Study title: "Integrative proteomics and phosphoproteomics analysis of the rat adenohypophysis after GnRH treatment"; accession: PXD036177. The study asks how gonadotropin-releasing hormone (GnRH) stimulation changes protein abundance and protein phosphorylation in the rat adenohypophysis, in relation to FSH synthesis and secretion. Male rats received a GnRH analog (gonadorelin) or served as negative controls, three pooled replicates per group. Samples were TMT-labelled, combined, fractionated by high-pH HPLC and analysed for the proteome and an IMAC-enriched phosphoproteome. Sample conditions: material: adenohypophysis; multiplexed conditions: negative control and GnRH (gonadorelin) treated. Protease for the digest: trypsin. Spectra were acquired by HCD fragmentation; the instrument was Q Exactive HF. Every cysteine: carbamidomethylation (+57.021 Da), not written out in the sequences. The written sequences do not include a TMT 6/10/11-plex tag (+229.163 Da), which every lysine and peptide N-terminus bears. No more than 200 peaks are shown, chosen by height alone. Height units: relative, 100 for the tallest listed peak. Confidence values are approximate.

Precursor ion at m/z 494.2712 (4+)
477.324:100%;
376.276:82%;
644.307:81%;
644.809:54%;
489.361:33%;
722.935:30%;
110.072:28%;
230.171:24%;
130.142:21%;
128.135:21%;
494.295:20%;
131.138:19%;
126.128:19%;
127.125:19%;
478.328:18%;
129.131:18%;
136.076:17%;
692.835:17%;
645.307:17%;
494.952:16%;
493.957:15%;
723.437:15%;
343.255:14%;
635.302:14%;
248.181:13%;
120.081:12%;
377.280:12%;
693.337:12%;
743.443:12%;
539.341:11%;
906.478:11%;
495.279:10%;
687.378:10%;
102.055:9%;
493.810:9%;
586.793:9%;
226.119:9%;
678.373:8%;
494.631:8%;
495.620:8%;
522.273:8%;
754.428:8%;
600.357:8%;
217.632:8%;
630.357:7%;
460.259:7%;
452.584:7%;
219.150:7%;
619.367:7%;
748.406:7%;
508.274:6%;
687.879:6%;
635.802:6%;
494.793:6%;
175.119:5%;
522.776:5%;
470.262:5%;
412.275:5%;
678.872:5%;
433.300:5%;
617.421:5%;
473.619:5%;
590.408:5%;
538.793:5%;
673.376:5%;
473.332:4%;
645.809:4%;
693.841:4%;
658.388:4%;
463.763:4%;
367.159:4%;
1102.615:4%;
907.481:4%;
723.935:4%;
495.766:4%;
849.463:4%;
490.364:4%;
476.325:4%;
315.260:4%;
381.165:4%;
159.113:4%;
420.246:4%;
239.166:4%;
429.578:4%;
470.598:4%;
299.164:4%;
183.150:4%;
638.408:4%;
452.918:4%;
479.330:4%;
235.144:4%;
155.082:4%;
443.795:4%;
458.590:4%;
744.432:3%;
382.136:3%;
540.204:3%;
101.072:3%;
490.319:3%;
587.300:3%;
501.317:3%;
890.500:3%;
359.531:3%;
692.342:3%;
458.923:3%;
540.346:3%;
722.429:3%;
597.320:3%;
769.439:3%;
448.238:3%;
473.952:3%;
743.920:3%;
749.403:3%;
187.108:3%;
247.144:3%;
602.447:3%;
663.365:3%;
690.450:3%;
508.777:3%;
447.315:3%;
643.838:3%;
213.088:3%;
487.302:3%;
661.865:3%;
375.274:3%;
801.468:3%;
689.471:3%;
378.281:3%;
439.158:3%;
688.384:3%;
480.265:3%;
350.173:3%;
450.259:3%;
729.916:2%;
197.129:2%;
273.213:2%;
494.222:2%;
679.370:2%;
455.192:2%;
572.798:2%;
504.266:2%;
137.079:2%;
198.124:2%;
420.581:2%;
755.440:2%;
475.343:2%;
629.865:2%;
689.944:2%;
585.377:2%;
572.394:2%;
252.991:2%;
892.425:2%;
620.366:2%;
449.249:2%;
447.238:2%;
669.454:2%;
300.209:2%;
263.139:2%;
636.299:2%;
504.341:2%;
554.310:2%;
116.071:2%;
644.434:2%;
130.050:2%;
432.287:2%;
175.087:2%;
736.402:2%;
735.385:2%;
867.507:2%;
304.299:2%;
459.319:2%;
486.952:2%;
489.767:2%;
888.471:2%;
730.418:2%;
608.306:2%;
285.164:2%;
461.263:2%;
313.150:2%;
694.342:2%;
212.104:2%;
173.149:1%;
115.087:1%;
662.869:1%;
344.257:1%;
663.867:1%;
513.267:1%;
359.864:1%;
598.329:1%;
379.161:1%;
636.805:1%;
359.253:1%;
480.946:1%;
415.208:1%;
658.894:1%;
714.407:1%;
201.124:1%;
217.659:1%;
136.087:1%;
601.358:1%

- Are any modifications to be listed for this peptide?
  No, none.

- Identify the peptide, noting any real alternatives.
  - LFEETGHEDPITK: 0.99

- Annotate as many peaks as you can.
  376.276 [y1], 477.324 [y2], 239.166 [y2²⁺], 590.408 [y3], 343.255 [b1], 490.319 [b2], 619.367 [b3], 748.406 [b4], 849.463 [b5], 906.478 [b6], 522.273 [b7²⁺], 586.793 [b8²⁺], 644.307 [b9²⁺], 692.835 [b10²⁺], 359.253 [y1-NH3], 572.394 [y3-H2O], 669.454 [y4-H2O], 888.471 [b6-H2O], 513.267 [b7-H2O²⁺], 635.302 [b9-H2O²⁺], 315.260 [a1], 489.767 [p-H2O⁴⁺], 213.088 [internal DP], 382.136 [internal HED], 439.158 [internal GHED], 102.055 [E immonium], 110.072 [H immonium], 120.081 [F immonium], 230.171 [cleaved tag], 126.128 [reporter ion], 127.125 [reporter ion], 128.135 [reporter ion], 129.131 [reporter ion], 130.142 [reporter ion], 131.138 [reporter ion], 344.257 [b1 M+1], 377.280 [y1 M+1], 378.281 [y1 M+2], 478.328 [y2 M+1], 479.330 [y2 M+2], 522.776 [b7²⁺ M+1], 587.300 [b8²⁺ M+1], 620.366 [b3 M+1], 635.802 [b9-H2O²⁺ M+1], 636.299 [b9-H2O²⁺ M+2], 636.805 [b9-H2O²⁺ M+3], 644.809 [b9²⁺ M+1], 645.307 [b9²⁺ M+2], 645.809 [b9²⁺ M+3], 693.337 [b10²⁺ M+1], 693.841 [b10²⁺ M+2], 694.342 [b10²⁺ M+3], 749.403 [b4 M+1], 907.481 [b6 M+1]

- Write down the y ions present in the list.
  y1, y2 and y3.

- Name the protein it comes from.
  Prolyl endopeptidase-like (Prepl, Q5HZA6), residues 426 to 438.

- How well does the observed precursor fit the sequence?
  m/z (calc) = 494.2701; error = +2.3 ppm.

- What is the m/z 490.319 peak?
  At m/z 490.319 the ion is b2, which denotes the first 2 residues (LF), charge 1+.